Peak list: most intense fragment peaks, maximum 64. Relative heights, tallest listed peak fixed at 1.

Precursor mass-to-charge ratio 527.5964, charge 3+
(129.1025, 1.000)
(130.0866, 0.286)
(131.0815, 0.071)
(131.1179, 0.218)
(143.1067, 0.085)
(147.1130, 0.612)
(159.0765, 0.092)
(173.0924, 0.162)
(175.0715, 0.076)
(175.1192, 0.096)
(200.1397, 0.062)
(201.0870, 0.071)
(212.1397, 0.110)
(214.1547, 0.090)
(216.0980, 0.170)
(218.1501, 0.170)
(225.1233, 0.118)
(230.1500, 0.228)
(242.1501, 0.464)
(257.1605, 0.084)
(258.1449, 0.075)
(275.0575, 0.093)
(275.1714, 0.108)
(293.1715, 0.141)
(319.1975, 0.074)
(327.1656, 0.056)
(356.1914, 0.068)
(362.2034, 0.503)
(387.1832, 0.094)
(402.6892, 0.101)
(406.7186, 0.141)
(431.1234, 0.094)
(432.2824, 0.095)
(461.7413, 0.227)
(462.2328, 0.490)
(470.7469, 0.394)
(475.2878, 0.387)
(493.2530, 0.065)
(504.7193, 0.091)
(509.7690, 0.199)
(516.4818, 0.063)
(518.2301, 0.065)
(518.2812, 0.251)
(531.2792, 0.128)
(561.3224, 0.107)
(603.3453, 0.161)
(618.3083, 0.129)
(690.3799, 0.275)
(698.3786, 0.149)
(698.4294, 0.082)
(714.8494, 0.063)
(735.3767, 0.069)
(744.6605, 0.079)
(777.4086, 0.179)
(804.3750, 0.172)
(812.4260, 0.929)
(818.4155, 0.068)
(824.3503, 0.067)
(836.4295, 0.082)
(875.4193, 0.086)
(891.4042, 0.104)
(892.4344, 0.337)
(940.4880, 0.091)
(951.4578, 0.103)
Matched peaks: 129.1025 y1-H2O | 130.0866 y1-NH3 | 147.1130 y1 | 173.0924 y3-NH3^2 | 212.1397 b2-H2O | 230.1500 b2 | 257.1605 y2-H2O | 258.1449 y2-NH3 | 275.1714 y2 | 293.1715 y5-H2O^2 | 362.2034 y3 | 402.6892 b8^2 | 475.2878 y4 | 531.2792 b5 | 603.3453 y5 | 618.3083 b6 | 690.3799 y6 | 777.4086 y7 | 804.3750 b8 | 875.4193 y8-NH3 | 891.4042 b9 | 892.4344 y8
Peptide call: TKTAESADSSQISQK (prob. 0.99)
Modified residues: none
Chemical formula: C63H109N19O28
Calculated monoisotopic mass: 1579.7689 Da
Explained intensity: 46%
Bond coverage: 11 of 14
Protein match: Structural maintenance of chromosomes protein (glu, Q9U6I2)
Observed mass: 1579.767 Da
Residues the ladder does not order: T1-K2, T3-E5

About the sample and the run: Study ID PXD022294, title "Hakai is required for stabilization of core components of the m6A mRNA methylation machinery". Species of origin: Drosophila melanogaster. Conditions of this sample: strain: S2R+; material: cells; genotype: control knockdown (lacZ dsRNA). The sample was digested using trypsin. The instrument in this experiment was Q Exactive Plus; ions were fragmented by HCD.